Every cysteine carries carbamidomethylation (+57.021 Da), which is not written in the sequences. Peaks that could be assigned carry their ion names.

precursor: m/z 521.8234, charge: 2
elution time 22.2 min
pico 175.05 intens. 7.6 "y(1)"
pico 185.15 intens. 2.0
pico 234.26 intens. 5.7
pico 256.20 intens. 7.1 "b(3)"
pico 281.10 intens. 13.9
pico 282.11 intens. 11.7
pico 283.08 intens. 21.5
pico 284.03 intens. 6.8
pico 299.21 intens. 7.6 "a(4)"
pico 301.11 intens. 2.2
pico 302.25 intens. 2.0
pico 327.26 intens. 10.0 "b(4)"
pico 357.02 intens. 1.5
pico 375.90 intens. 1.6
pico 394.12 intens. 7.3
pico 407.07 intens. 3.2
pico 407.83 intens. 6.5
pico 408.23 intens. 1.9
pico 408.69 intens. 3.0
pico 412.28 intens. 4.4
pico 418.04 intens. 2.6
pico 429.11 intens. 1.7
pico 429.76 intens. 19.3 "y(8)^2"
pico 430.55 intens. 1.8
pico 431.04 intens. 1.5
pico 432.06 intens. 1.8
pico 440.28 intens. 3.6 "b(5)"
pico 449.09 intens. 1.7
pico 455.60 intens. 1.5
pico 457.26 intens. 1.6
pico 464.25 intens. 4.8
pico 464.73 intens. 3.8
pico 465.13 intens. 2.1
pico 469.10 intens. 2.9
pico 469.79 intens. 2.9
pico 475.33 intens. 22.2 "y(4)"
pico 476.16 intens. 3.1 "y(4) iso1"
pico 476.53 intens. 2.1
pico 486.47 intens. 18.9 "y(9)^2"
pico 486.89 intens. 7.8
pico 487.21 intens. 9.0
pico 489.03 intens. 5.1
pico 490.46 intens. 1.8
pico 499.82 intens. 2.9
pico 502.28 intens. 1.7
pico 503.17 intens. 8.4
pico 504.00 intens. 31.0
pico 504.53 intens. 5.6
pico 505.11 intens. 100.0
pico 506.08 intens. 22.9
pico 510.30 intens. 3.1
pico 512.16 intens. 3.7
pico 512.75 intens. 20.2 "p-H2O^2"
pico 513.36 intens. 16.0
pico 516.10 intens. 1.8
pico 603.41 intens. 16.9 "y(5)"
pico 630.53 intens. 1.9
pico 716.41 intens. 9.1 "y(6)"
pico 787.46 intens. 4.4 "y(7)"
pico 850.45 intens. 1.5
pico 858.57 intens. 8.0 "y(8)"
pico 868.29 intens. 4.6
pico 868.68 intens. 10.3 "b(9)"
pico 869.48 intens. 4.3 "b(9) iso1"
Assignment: ALAALKGKDR
P(correct): 99%
Alternative assignments: -
Theoretical neutral mass: 1041.6295 Da | Mass error: +2.7 ppm | Cleavages seen: 7 of 9 | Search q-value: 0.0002

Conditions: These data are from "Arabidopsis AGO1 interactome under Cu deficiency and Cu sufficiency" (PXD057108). Derived from Arabidopsis thaliana. Proteins were proteolysed with trypsin. The spectra come from Orbitrap Fusion, and fragmentation was by CID. Fragments were measured at unit resolution, so match them within 0.5 m/z.